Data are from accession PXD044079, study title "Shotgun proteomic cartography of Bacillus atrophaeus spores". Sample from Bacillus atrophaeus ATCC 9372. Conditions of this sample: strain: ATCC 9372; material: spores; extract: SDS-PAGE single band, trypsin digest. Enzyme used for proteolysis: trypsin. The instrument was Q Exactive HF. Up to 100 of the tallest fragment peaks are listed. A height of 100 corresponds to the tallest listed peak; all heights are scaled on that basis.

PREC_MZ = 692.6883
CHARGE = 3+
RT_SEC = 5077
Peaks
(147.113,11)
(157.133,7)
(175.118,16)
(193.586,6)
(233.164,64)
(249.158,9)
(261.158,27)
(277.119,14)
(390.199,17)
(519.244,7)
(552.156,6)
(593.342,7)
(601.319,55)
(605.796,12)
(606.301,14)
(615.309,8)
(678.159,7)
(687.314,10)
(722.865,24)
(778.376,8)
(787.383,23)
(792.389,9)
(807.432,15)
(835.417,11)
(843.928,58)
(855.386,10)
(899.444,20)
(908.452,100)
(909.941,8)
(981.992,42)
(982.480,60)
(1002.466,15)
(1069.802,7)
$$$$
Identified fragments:
175.118,y1 +R
593.342,y5
807.432,y7 +DV
601.319,y10^2+ +TRH
722.865,y12^2+ +QD
787.383,y13^2+ +E
843.928,y14^2+ +I
908.452,y15^2+ +E
981.992,y16^2+ +F
261.158,b2 +IF
390.199,b3 +E
778.376,y13-H2O^2+
835.417,y14-NH3^2+
899.444,y15-H2O^2+
233.164,a2
277.119,internal FE
519.244,internal FEIE
Suggested sequence: IFEIEQDTRHDVVAFTR
Match confidence: very strong
Modifications: none
Precursor error: -0.3 ppm
Share of listed intensity explained: 72%
Bond coverage: 9 of 16
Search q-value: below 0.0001
Protein match: Adenylosuccinate lyase (BATR1942_00745, A0ABM5LTJ1)
Residues: 59-75
Organism: Bacillus atrophaeus
Stretches of unproven order: Q6-D7, T8-H10, D11-V12, V13-T16